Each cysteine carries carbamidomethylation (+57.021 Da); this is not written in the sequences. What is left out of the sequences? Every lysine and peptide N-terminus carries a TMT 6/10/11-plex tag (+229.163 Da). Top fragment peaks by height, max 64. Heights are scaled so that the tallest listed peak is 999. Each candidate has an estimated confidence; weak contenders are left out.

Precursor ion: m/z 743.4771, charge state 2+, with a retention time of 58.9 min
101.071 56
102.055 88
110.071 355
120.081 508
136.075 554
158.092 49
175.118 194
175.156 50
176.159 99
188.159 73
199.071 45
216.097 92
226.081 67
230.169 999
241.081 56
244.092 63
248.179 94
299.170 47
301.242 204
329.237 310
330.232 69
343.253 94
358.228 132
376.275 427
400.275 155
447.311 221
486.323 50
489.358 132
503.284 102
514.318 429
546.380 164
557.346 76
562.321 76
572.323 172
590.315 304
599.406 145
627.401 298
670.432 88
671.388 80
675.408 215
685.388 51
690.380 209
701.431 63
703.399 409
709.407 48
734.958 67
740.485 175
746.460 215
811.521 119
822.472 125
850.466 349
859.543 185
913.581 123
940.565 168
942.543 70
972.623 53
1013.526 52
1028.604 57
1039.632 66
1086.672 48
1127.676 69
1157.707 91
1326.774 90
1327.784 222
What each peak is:
m/z 376.275: y1+
m/z 447.311: y2+
m/z 546.380: y3+
m/z 746.460: y5+
m/z 859.543: y6+
m/z 972.623: y7+
m/z 1086.672: y8+
m/z 1157.707: y9+
m/z 329.237: b1+
m/z 400.275: b2+
m/z 514.318: b3+
m/z 627.401: b4+
m/z 740.485: b5+
m/z 811.521: b6+
m/z 940.565: b7+
m/z 1039.632: b8+
m/z 301.242: a1+
m/z 486.323: a3+
m/z 599.406: a4+
m/z 734.958: prec-NH3++
m/z 299.170: internal ANI
m/z 102.055: imm E
m/z 230.169: cleaved tag
Top candidate: VANIIAEVAK
Match confidence: firm, 99%
Molecular formula: C62[13C]8H122N14[15N]2O18 | Monoisotopic mass: 1484.9332 Da | Mass error: +4.3 ppm | Share of listed intensity explained: 45% | Backbone bonds with an ion: 9 of 9 | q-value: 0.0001 | From protein: Rap1 GTPase-GDP dissociation stimulator 1 (RAP1GDS1, P52306) | Residues: 68-77 | Protein's organism: Homo sapiens | Order not fixed by the main ion series: none

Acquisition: Material from Homo sapiens was analysed. Recorded for this sample: strain: A549; material: cells; time: 3 days after transfection; medium: DMEM with 10% fetal calf serum; mixed conditions: siControl and siKMT9alpha knock-down, 4 replicates each. Proteins were digested with trypsin. Spectra were acquired by HCD fragmentation; the instrument was Q Exactive.